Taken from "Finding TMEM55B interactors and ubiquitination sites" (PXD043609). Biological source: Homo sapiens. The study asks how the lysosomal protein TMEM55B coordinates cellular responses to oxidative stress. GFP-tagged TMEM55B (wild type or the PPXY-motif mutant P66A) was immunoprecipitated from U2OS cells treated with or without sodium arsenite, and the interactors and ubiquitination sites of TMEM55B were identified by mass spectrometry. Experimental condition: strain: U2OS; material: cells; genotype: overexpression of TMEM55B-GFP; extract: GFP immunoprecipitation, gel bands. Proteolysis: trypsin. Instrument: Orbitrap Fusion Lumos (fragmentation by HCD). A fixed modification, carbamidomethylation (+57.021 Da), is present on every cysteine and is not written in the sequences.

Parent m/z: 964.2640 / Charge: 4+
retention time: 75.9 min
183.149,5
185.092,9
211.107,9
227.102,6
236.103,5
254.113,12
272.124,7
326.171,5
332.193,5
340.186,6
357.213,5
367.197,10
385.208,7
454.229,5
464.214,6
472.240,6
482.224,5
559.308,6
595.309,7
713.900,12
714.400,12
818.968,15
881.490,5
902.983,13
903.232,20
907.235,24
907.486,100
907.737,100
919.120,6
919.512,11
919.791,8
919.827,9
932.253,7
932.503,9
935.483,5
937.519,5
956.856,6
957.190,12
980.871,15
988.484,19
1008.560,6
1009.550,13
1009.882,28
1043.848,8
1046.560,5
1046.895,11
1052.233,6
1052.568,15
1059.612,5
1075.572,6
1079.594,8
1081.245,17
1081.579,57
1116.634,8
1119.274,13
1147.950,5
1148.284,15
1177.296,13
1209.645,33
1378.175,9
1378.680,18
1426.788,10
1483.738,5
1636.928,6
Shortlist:
  (+42.01)-SVPSSLSQSAINANSHGGPALSLPLPLHAAHNQLLNAK [90%]
PTMs: acetylation on the N-terminus; Bonds covered: 15 of 37; Organism: Homo sapiens; Measured neutral mass: 3853.027 Da
Fragment assignments:
y3	332.193
y8	937.519
y9	1008.560
y10	1079.594
y13	1426.788
y13²⁺	713.900
y15	1636.928
y15²⁺	818.968
y20²⁺	1059.612
y22²⁺	1116.634
y28³⁺	956.856
y30³⁺	1009.550
y31³⁺	1052.233
y32³⁺	1081.245
y34³⁺	1147.950
y36⁴⁺	907.235
b3	326.171
b2-H2O	211.107
b5-H2O	482.224
b6-H2O	595.309
y13²⁺ isotope	714.400
y36⁴⁺ isotope	907.486
y36⁴⁺ 2nd isotope	907.737
y28³⁺ isotope	957.190
y30³⁺ isotope	1009.882
y31³⁺ isotope	1052.568
y32³⁺ isotope	1081.579
y34³⁺ isotope	1148.284